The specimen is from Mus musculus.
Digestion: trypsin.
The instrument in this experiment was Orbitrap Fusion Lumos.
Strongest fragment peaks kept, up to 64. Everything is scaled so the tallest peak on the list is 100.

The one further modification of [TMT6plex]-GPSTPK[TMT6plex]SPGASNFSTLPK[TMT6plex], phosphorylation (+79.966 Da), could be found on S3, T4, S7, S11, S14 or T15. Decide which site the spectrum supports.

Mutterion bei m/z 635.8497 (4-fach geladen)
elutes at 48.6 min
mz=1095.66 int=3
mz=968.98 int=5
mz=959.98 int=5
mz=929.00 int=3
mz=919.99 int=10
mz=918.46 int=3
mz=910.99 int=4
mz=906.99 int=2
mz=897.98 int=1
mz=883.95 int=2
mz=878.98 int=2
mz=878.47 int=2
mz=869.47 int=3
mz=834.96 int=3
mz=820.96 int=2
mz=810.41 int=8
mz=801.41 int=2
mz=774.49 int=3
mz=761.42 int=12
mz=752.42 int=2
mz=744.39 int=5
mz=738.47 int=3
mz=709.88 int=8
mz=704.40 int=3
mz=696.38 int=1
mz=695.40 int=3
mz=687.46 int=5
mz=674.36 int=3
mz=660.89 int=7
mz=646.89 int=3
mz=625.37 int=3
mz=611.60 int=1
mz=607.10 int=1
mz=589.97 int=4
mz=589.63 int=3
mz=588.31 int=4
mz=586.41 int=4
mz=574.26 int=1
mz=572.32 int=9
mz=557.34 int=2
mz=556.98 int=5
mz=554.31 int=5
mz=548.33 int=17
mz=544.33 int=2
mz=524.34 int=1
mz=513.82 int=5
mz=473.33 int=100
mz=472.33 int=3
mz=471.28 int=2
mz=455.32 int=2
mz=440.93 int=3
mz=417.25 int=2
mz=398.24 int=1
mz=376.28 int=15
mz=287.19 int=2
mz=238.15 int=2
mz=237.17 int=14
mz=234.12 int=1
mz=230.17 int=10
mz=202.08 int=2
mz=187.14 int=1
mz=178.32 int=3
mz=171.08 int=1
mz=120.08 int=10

Modification at S7 explains b6^2 at 513.82 and b4 at 572.32; modification at T4 does not. For b3 at 471.28, b6^2 at 513.82 and b4 at 572.32, S7 gives a match and placement on S3 gives none. S7, not S11, is consistent with b9^2 at 674.36 and b10^2 at 709.88. The modification sits at S7, so the peptide is [TMT6plex]-GPSTPK[TMT6plex]S[Phospho]PGASNFSTLPK[TMT6plex].

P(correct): 0.99
Marked peaks:
imm F	120.08
int SN	202.08
whole tag	230.17
y2^2	237.17
b1	287.19
y1	376.28
y2-H2O	455.32
b3	471.28
y2	473.33
b6^2	513.82
a4	544.33
b7-H3PO4^2	548.33
b4-H2O	554.31
b4	572.32
int PGASNF	574.26
y3	586.41
b7-H2O^2	588.31
b9-H3PO4^2	625.37
b10-H3PO4^2	660.89
b9^2	674.36
y4	687.46
b11-H3PO4^2	704.40
b10^2	709.88
b11-H2O^2	744.39
b12-H3PO4^2	761.42
y5	774.49
b12-H2O^2	801.41
b12^2	810.41
b13-H3PO4^2	834.96
b14-H3PO4^2	878.47
b14-H3PO4^2 13C	878.98
b13^2	883.95
b14-H2O^2	918.46
b15-H3PO4^2	929.00
b15-H2O^2	968.98
b7-H3PO4	1095.66